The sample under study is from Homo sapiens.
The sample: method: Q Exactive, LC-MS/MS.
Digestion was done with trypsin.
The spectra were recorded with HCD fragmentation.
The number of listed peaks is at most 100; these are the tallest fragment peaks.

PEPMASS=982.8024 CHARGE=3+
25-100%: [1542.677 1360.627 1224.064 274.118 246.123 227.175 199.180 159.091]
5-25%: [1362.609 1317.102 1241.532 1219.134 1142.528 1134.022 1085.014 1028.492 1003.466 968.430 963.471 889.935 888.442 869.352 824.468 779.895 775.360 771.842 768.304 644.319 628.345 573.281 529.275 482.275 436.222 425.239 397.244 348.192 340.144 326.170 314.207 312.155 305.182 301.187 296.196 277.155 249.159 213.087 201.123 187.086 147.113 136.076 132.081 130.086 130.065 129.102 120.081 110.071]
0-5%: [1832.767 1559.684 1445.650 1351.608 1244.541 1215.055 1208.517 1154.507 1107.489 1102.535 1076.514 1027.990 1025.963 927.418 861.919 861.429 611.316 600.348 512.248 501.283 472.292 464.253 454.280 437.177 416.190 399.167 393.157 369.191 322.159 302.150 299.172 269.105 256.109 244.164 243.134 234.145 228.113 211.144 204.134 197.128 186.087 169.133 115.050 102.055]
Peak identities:
| m/z | ion |
|---|---|
| 199.180 | a2 |
| 227.175 | b2 |
| 1224.064 | y21++ |
| 159.091 | imm W |
| 274.118 | internal SW |
| 246.123 | internal SW-CO |
| 1142.528 | y20++ |
| 110.071 | imm H |
| 314.207 | b3 |
| 136.076 | imm Y |
| 1085.014 | y19++ |
| 963.471 | y17++ |
| 888.442 | y8 |
| 436.222 | y4 |
| 889.935 | y16++ |
| 305.182 | y3 |
| 573.281 | y5 |
| 482.275 | b4-H2O |
| 147.113 | y1 |
| 644.319 | y6 |
| 296.196 | b3-H2O |
| 1317.102 | y22++ |
| 129.102 | y1-H2O |
| 1028.492 | y18++ isotope |
| 779.895 | y14++ |
| 775.360 | y7 |
| 120.081 | imm F |
| 1003.466 | y9 |
| 201.123 | internal IS |
| 340.144 | internal MAH |
| 130.086 | y1-NH3 |
| 1134.022 | y20-NH3++ |
| 1027.990 | y18++ |
| 234.145 | y2 |
| 1215.055 | y21-H2O++ |
| 1351.608 | y23-H2O++ |
| 861.429 | y15++ |
| 256.109 | internal SW-H2O |
| 1102.535 | y10 |
| 269.105 | internal HM |
| 1208.517 | b10-NH3 |
| 102.055 | imm E |
Proposed sequence: LISWYDNEFGYSNRVVDLMAHMASK (prob. 99%)
Theoretical neutral mass: 2945.3840 Da | Precursor mass error: +0.5 ppm | Explained intensity: 59% | Bonds covered: 20 of 24 | Organism: Homo sapiens | Neutral mass: 2945.385 Da